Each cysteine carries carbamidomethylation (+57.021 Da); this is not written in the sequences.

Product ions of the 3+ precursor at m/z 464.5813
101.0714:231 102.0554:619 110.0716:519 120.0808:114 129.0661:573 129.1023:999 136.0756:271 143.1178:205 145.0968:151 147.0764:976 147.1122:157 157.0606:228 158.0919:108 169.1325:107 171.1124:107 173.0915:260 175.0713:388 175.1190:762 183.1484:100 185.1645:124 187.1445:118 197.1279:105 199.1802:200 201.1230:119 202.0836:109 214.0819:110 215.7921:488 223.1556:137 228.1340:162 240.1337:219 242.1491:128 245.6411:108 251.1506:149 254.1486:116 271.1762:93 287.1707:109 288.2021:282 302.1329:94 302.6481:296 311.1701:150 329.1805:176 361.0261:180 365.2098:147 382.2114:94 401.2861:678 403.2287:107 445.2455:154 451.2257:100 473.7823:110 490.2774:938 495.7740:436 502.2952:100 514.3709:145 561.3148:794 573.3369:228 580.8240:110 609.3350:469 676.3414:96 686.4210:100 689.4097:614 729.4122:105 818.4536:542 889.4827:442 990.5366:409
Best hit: SSGGITAEKAPFAR - almost certain, 99%
Calculated monoisotopic mass: 1390.7205 Da
Mass error: +1.1 ppm
Matched intensity: 55%
Bond coverage: 9 of 13
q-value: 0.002
Protein match: Malic enzyme (EmuJ_001145700, A0A068YNF1)
Residues: 410-423
Measured neutral mass: 1390.722 Da
Residues whose order the peaks leave open: G4-I5, P11-A13
Matched peaks: 175.1190 -> y1, 490.2774 -> y4, 245.6411 -> y4^2+, 561.3148 -> y5, 689.4097 -> y6, 818.4536 -> y7, 889.4827 -> y8, 445.2455 -> y8^2+, 990.5366 -> y9, 495.7740 -> y9^2+, 580.8240 -> y11^2+, 609.3350 -> y12^2+, 175.0713 -> b2, 158.0919 -> y1-17, 157.0606 -> b2-18, 214.0819 -> b3-18, 147.0764 -> a2, 143.1178 -> GI-28 internal, 145.0968 -> TA-28 internal, 171.1124 -> GI internal, 173.0915 -> TA internal, 202.0836 -> SGG internal, 228.1340 -> GGI internal, 302.1329 -> TAE internal, 311.1701 -> AEK-18 internal, 329.1805 -> AEK internal, 102.0554 -> imm. E, 120.0808 -> imm. F

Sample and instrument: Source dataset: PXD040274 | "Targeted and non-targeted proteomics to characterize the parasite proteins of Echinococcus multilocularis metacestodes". Sample from Echinococcus multilocularis. Experimental condition: material: metacestode vesicle tissue; method: nanoLC C18, Q Exactive, data-dependent label-free. The peptides come from proteins digested with trypsin. Note that fragmentation was by HCD.